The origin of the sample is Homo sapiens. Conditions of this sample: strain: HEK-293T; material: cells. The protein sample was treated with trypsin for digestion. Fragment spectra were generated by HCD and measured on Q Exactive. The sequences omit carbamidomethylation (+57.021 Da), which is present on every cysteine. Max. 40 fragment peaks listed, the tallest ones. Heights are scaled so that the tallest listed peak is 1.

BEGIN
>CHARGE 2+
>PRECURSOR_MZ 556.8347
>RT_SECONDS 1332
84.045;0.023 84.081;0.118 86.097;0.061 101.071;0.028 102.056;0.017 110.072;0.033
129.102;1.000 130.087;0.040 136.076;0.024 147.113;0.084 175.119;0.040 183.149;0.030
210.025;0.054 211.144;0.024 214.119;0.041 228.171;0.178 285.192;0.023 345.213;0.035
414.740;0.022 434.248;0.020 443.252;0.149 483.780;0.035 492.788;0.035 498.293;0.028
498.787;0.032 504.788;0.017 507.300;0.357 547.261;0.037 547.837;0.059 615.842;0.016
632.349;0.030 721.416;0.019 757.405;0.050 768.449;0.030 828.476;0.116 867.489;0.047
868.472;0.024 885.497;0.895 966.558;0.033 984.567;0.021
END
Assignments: [(84.081, "imm(K-NH3)"), (129.102, "y1-H2O"), (130.087, "y1-NH3"), (147.113, "y1"), (211.144, "b2-NH3"), (228.171, "b2"), (285.192, "b3"), (345.213, "y3"), (414.740, "y7²⁺"), (434.248, "y8-H2O²⁺"), (443.252, "y8²⁺"), (483.780, "b9²⁺"), (498.293, "y9-H2O²⁺"), (498.787, "y9-NH3²⁺"), (507.300, "y9²⁺"), (632.349, "y5"), (768.449, "b7"), (828.476, "y7"), (867.489, "y8-H2O"), (868.472, "y8-NH3"), (885.497, "y8"), (966.558, "b9")]
Match: VKGPVRMPTK (0.99)
Modifications: none | Elemental formula: C49H89N15O12S | Calculated mass: 1111.6536 Da | Bonds covered: 6 of 9 | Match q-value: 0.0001 | Measured neutral mass: 1111.655 Da